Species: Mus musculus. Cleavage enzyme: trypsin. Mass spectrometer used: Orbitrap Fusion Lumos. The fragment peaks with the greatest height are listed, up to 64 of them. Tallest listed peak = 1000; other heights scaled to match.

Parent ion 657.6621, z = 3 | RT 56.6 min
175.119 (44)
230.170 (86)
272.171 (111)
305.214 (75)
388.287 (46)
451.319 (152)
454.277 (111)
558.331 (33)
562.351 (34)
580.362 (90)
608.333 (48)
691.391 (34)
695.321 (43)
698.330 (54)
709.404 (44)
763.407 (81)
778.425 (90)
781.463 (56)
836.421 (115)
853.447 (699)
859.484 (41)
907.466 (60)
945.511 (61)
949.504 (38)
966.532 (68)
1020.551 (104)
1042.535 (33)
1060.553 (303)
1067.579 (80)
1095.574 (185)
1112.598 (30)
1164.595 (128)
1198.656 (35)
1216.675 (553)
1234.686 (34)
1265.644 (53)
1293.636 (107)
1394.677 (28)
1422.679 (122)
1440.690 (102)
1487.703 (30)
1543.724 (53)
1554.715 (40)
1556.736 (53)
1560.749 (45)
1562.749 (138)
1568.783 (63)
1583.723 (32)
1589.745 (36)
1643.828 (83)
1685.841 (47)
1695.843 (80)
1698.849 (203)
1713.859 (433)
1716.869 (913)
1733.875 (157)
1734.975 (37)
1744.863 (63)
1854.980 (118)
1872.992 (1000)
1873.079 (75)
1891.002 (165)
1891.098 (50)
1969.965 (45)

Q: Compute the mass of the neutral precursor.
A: 1969.964 Da, calculated as (m/z − 1.00728) × 3.

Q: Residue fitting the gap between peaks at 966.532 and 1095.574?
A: The distance between the peaks is 129.042, which fits the residue mass of glutamate (E), 129.043.

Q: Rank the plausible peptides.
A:
- (tmtpro)-RGGYDLES(ph)EEK(tmtpro) (99%)

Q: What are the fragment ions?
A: 305.21 intact tag, 451.32 y1, 558.33 b3-17, 562.35 y2-18, 580.36 y2, 691.39 y3-18, 709.40 y3, 778.43 y4-98, 836.42 b5-17, 853.45 b5, 907.47 y5-98, 949.50 b6-17, 966.53 b6, 1020.55 y6-98, 1067.58 a7, 1095.57 b7, 1164.60 b8-98, 1293.64 b9-98, 1422.68 b10-98

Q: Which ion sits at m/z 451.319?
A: m/z 451.319 is identified as y1, representing the last residue (K), charge 1+.

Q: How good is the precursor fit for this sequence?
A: By calculation the m/z is 657.6621, which means an error of +0.1 ppm.

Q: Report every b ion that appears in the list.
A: b5, b6 and b7.